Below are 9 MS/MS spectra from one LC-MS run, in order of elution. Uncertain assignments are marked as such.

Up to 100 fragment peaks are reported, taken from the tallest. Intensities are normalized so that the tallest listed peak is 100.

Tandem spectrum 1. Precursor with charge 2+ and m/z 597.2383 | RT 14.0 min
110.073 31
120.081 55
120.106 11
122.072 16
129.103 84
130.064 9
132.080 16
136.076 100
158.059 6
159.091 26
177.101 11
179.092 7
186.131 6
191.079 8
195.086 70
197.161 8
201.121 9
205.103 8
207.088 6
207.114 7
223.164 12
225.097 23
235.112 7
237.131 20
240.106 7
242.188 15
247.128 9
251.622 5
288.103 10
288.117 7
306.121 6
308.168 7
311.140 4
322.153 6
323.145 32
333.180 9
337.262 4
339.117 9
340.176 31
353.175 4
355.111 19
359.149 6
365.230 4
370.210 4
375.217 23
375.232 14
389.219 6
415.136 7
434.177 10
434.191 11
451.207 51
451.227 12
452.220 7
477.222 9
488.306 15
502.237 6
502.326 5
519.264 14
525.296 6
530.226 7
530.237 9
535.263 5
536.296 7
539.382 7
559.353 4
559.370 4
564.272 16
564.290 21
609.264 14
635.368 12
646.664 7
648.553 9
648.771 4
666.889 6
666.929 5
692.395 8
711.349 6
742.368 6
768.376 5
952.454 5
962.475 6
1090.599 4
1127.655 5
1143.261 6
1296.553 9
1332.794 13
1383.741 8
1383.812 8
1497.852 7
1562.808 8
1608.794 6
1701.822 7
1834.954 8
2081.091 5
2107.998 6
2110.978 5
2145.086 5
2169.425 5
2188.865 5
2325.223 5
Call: not identified
Neutral mass: 1192.462 Da

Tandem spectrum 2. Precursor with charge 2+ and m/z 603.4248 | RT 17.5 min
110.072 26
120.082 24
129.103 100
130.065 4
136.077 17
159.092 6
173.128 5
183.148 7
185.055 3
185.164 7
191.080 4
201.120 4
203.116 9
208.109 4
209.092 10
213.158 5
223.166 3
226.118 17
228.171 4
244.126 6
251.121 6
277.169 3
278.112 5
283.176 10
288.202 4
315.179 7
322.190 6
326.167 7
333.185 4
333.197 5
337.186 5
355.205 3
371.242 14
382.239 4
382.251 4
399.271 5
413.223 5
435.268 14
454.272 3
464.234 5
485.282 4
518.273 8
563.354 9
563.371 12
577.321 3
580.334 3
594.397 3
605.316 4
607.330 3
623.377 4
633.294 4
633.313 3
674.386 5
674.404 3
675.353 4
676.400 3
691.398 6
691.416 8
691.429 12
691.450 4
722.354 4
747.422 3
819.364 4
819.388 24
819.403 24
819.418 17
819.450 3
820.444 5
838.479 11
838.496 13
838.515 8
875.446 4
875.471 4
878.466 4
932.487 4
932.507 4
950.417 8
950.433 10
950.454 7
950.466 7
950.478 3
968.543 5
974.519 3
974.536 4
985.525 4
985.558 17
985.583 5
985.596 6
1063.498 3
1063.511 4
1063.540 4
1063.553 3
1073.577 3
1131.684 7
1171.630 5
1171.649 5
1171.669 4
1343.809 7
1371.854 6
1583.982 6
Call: no confident match
Neutral mass: 1204.835 Da

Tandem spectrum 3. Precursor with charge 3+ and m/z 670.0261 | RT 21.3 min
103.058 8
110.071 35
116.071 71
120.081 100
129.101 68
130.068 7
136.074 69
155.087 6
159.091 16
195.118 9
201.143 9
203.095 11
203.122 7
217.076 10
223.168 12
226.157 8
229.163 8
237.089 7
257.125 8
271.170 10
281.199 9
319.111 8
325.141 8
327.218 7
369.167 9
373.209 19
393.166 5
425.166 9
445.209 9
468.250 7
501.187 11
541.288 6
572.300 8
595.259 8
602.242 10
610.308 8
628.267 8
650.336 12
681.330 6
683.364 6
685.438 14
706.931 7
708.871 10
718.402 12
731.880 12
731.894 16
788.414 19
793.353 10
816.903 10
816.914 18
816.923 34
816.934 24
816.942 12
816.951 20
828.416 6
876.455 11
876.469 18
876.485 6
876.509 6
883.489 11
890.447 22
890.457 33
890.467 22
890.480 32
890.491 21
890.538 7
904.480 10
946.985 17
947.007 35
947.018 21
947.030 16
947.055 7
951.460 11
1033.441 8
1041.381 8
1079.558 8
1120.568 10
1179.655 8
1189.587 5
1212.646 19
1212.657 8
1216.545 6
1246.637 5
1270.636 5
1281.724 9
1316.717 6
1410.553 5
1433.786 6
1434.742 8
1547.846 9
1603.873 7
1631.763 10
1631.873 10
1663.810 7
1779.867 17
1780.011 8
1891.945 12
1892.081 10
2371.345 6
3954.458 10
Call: no reliable match
Neutral mass: 2007.056 Da

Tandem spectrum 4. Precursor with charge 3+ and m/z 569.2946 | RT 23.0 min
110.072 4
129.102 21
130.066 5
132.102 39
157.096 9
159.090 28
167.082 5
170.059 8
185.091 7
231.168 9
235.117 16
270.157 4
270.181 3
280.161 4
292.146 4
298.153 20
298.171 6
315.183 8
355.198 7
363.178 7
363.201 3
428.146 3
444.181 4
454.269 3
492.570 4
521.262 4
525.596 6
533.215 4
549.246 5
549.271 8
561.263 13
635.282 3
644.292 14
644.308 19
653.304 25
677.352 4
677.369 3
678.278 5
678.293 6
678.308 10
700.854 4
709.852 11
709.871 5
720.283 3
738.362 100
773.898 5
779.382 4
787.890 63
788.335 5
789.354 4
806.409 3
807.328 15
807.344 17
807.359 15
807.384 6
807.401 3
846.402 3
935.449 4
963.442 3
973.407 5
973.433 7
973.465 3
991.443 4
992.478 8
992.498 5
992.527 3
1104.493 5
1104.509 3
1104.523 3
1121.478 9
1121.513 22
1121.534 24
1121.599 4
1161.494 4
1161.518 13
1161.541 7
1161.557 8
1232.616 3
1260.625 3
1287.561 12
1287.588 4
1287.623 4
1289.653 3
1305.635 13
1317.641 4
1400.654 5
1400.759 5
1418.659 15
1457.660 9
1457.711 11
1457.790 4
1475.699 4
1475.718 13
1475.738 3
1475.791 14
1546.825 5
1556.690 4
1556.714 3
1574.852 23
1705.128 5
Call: WKPHGAWEEPSLGVL, confident
Modifications: none; Calculated mass: 1704.8624 Da; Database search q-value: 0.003; Species: Homo sapiens; Neutral mass: 1704.862 Da
Interpreted peaks: 110.072 (H immonium), 129.102 (internal GV-CO), 132.102 (y1+), 157.096 (internal GV), 159.090 (W immonium), 167.082 (internal PS-H2O), 185.091 (internal PS), 231.168 (y2+), 235.117 (internal PH), 270.181 (y3-H2O+), 280.161 (internal PSL-H2O), 292.146 (internal PHG), 298.153 (b2-NH3+), 298.171 (internal PSL), 315.183 (b2+), 355.198 (internal PSLG), 363.178 (internal PHGA), 444.181 (internal GAWE), 454.269 (internal PSLGV), 561.263 (b9++), 644.292 (b11-H2O++), 653.304 (b11++), 677.352 (b6+), 678.293 (internal PHGAWE), 700.854 (b12-H2O++), 709.852 (b12++), 738.362 (b13++), 779.382 (b14-NH3++), 787.890 (b14++), 846.402 (b7-NH3+), 992.478 (b8+), 1104.493 (b9-NH3+), 1121.513 (b9+), 1287.588 (b11-H2O+), 1400.654 (b12-H2O+), 1418.659 (b12+), 1457.711 (b13-H2O+), 1475.699 (b13+)

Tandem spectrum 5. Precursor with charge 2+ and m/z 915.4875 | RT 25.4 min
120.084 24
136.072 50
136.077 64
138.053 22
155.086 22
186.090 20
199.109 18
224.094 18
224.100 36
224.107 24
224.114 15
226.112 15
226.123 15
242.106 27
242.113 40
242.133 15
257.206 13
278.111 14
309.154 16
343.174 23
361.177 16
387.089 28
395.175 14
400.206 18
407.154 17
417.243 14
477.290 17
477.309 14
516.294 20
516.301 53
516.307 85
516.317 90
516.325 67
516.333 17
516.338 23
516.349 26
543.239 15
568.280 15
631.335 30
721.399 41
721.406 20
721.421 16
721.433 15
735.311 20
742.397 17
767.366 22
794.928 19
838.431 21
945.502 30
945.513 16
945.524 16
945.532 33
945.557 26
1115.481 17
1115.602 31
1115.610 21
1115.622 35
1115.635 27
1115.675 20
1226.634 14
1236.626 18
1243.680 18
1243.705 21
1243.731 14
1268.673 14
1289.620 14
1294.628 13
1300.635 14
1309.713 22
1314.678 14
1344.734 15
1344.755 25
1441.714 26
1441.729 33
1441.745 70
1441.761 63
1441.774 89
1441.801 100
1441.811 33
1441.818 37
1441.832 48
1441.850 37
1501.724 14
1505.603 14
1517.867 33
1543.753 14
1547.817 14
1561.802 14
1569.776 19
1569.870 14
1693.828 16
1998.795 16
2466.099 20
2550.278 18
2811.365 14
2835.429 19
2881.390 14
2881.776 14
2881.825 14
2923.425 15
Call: GPSFPTQGIWKDVRIE, confident
Modifications: none; Calculated mass: 1828.9472 Da; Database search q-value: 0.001; Species: Homo sapiens; Neutral mass: 1828.960 Da
Interpreted peaks: 155.086 (b2+), 224.100 (b3-H2O+), 242.113 (b3+), 400.206 (y3-NH3+), 417.243 (y3+), 516.317 (y4+), 631.335 (y5+), 721.399 (y12++), 742.397 (y6-NH3+), 794.928 (y13++), 838.431 (y14++), 945.513 (y7+), 1115.622 (y9+), 1226.634 (y10-NH3+), 1243.680 (y10+), 1314.678 (b12+), 1344.734 (y11+), 1441.774 (y12+), 1569.776 (b14+)

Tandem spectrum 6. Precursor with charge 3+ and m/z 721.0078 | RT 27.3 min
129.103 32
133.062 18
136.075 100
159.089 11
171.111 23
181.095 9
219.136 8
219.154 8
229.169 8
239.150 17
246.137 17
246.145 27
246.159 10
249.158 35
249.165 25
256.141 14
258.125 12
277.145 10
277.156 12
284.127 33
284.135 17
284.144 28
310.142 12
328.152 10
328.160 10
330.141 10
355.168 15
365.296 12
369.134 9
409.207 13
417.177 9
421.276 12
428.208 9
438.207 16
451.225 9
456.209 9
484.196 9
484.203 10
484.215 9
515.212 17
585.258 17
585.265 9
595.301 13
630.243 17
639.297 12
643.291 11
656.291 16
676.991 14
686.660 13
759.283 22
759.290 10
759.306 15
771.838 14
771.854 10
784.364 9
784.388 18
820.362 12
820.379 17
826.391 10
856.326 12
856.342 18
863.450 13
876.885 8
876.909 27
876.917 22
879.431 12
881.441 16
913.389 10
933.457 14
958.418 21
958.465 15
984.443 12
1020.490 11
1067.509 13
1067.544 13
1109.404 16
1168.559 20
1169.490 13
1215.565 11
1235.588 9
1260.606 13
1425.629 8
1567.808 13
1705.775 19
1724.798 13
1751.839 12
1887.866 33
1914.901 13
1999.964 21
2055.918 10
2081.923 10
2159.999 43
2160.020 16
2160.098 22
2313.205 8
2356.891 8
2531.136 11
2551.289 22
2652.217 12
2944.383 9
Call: not identified
Neutral mass: 2160.002 Da

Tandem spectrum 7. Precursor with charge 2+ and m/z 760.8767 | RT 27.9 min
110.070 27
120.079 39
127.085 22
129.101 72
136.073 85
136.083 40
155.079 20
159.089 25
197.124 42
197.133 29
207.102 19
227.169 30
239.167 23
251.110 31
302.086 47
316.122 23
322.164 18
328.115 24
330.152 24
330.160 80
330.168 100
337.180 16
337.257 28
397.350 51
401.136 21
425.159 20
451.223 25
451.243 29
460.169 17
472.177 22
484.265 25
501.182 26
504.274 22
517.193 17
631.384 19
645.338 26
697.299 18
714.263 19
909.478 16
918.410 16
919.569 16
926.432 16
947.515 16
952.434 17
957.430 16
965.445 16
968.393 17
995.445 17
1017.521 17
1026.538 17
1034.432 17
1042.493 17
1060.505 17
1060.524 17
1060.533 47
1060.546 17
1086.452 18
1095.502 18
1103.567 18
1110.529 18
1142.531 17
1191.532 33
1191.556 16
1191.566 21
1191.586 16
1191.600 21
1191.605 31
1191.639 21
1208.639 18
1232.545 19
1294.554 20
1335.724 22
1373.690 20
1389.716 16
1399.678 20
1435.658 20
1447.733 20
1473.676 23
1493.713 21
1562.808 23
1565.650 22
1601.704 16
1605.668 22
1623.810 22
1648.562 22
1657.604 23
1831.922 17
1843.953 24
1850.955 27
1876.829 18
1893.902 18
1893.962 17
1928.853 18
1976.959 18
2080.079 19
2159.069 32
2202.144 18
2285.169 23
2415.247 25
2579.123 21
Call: ILFKEWQDMPVD, possible
Neutral mass: 1519.739 Da
Interpreted peaks: 120.079 (F immonium), 159.089 (W immonium), 227.169 (b2+), 330.168 (y3+), 631.384 (b5+), 1060.546 (b8+), 1191.586 (b9+), 1294.554 (y10+)

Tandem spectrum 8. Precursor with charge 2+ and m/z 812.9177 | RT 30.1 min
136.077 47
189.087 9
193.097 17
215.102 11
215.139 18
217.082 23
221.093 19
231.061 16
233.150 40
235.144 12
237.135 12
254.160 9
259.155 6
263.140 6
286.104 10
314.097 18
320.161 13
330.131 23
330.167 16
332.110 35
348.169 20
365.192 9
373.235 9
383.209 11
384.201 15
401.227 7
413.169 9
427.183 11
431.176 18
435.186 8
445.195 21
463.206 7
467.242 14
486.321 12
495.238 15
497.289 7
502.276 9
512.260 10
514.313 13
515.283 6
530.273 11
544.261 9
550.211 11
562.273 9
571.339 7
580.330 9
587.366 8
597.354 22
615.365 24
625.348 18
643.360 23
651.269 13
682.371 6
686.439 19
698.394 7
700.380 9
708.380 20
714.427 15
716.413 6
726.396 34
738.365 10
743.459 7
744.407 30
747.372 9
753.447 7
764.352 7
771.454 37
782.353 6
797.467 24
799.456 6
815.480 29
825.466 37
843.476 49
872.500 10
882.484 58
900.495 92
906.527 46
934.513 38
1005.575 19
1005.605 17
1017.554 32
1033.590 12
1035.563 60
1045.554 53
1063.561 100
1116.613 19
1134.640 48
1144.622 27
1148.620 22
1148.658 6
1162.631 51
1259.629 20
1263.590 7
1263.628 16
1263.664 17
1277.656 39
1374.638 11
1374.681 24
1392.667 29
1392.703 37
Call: unassigned
Neutral mass: 1623.821 Da

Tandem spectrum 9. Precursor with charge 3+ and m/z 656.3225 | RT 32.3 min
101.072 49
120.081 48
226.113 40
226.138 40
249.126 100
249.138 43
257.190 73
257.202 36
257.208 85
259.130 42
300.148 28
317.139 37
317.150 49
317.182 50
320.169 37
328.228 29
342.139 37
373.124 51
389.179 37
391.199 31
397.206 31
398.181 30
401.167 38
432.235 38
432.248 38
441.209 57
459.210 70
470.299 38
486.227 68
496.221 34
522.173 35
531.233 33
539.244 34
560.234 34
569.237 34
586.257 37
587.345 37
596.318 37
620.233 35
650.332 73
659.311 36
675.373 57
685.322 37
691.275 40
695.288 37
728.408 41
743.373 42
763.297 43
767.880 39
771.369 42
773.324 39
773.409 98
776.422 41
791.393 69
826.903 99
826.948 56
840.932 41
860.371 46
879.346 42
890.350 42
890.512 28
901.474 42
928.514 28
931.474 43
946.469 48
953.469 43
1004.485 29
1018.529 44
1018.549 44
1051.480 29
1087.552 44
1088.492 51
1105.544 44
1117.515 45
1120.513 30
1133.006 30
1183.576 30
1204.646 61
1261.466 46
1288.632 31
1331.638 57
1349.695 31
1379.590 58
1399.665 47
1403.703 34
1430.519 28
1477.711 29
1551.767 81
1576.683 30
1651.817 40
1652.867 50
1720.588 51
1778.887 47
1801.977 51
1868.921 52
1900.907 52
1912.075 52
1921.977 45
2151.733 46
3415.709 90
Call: DAQTFAEWKVDMLKLDG, likely
Neutral mass: 1965.946 Da
Interpreted peaks: 101.072 (Q immonium), 120.081 (F immonium), 398.181 (b4-H2O+), 432.248 (y4+), 539.244 (b9++), 650.332 (p-H2O+++), 763.297 (b7+), 767.880 (y13-NH3++), 773.409 (y7-H2O+), 776.422 (y13++), 791.393 (y7+), 826.903 (y14++), 946.469 (b16++), 1018.549 (y9+), 1204.646 (y10+), 1551.767 (y13+), 1652.867 (y14+)

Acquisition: Source organism: Homo sapiens. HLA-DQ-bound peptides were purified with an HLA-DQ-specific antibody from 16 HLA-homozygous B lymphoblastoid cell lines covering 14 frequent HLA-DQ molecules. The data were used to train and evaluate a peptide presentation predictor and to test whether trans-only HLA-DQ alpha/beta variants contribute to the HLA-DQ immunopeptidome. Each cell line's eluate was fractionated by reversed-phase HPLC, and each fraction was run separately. Sample details: run type: fraction series; strain: IHW09004; material: HLA-homozygous B lymphoblastoid cells; medium: RPMI with 15% fetal bovine serum and sodium pyruvate; extract: HLA-DQ-bound peptides (SPVL3 antibody affinity eluate); fraction: RP-HPLC fraction 24. Protease treatment was omitted before the peptides were measured. Which instrument? TripleTOF 5600.